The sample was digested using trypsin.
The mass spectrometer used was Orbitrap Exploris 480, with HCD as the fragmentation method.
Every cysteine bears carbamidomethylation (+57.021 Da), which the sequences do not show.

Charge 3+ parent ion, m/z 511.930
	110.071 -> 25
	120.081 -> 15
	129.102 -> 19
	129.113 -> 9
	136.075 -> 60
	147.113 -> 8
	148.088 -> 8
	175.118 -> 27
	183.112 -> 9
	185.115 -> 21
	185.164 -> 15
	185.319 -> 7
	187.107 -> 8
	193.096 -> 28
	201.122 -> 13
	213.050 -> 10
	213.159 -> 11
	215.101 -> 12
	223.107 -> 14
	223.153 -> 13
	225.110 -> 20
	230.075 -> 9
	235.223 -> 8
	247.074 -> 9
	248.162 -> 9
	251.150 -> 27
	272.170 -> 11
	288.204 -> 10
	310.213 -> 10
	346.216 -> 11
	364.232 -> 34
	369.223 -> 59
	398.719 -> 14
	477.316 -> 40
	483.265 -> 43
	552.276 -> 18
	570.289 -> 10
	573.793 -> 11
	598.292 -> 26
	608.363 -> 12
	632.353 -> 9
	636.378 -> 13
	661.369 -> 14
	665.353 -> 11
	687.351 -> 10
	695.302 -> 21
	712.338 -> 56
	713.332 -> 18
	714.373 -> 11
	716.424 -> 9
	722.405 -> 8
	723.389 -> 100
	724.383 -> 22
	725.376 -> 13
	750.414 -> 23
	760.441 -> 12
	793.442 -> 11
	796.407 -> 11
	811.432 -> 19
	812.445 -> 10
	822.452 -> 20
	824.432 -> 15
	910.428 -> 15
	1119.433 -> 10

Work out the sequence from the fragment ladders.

Precursor record: m/z 511.930 | charge 3+ | neutral mass 1532.768 Da.

y-ion series, C-terminus onward, starting at 19.018 (water plus a proton):
y1 175.118: +156.100 = R
y2 272.170: +97.052 = P
y3 369.223: +97.053 = P
y4 483.265: +114.042 = N
y5 598.292: +115.027 = D
y6 712.338: +114.046 = N
Beyond the last y ion, up to the whole peptide (MH+): 821.44 = unidentified residues

We read the b series from the N-terminus, starting from a proton (1.007):
b2 251.150: +250.143 = a gap (could be H + L/I, in either order)
b3 364.232: +113.082 = L/I
b4 477.316: +113.084 = L/I
b5 608.363: +131.047 = M
b6 723.389: +115.026 = D
b7 822.452: +99.063 = V

Result: (250.143 Da)LLMDVNDNPPR, incomplete where a mass is shown. Any L could be I.

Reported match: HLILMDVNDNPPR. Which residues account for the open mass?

250.143: HL, 250.143 by calculation
Whole peptide: calculated 1532.777 Da, measured 1532.768.

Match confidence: 99%
Peaks accounted for: b6 = 723.389; y3 = 369.223; y6 = 712.338; y4 = 483.265; b4 = 477.316; b3 = 364.232; b2 = 251.150; y1 = 175.118; y5 = 598.292; imm H = 110.071; y6-NH3 = 695.302; y3^2+ = 185.115; b7 = 822.452; a2 = 223.153; DV internal = 215.101; b5 = 608.363; y2 = 272.170; ND internal = 230.075; imm R = 129.113; MD internal = 247.074; DV-CO internal = 187.107